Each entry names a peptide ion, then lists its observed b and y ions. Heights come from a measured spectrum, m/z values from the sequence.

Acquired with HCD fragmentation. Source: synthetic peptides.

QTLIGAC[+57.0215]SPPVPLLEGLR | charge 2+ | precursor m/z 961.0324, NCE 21
<peaks>
343.20; 222 b3
345.22; 111 y3
456.28; 333 b4
584.34; 222 b6
744.37; 222 b7
789.94; 111 y15 2+
797.49; 666 y7
831.40; 444 b8
846.48; 111 y16 2+
1090.66; 999 y10
1124.58; 222 b11
1177.69; 333 y11
1337.72; 222 y12
1465.78; 444 y14
</peaks>

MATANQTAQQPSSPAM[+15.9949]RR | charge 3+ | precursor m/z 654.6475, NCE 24
<peaks>
203.08; 255 b2
304.13; 144 b3
375.17; 44 b4
459.23; 144 y8 2+
489.21; 44 b5
523.26; 55 y9 2+
587.29; 466 y10 2+
617.27; 44 b6
622.81; 311 y11 2+
673.34; 666 y12 2+
737.36; 411 y13 2+
794.39; 932 y14 2+
829.91; 621 y15 2+
880.43; 999 y16 2+
915.95; 400 y17 2+
</peaks>

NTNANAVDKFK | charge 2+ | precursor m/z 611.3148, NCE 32
<peaks>
147.11; 290 y1
216.10; 999 b2
294.18; 370 y2
330.14; 150 b3
401.18; 240 b4
411.23; 20 y7 2+
422.28; 300 y3
446.75; 50 y8 2+
503.77; 260 y9 2+
515.22; 30 b5
537.30; 390 y4
554.29; 330 y10 2+
586.26; 100 b6
636.37; 290 y5
685.33; 40 b7
707.41; 310 y6
821.45; 599 y7
892.49; 549 y8
1006.53; 709 y9
1075.52; 50 b10
1107.58; 30 y10
</peaks>

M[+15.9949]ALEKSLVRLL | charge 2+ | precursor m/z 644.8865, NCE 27
<peaks>
132.10; 42 y1
219.08; 458 b2
245.19; 83 y2
332.16; 541 b3
401.29; 270 y3
414.79; 62 y7 2+
461.21; 395 b4
479.31; 62 y8 2+
500.36; 187 y4
522.80; 291 b9 2+
535.85; 520 y9 2+
571.37; 125 y10 2+
579.34; 437 b10 2+
589.30; 104 b5
676.33; 83 b6
700.47; 999 y6
789.42; 62 b7
828.57; 770 y7
888.49; 83 b8
957.61; 833 y8
1070.69; 312 y9
1141.73; 62 y10
</peaks>

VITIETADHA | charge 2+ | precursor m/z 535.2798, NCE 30
<peaks>
213.16; 380 b2
227.11; 140 y2
314.21; 140 b3
342.14; 90 y3
378.68; 20 y7 2+
413.18; 70 y4
429.20; 20 y8 2+
514.23; 200 y5
643.27; 410 y6
756.35; 240 y7
857.40; 999 y8
970.48; 60 y9
</peaks>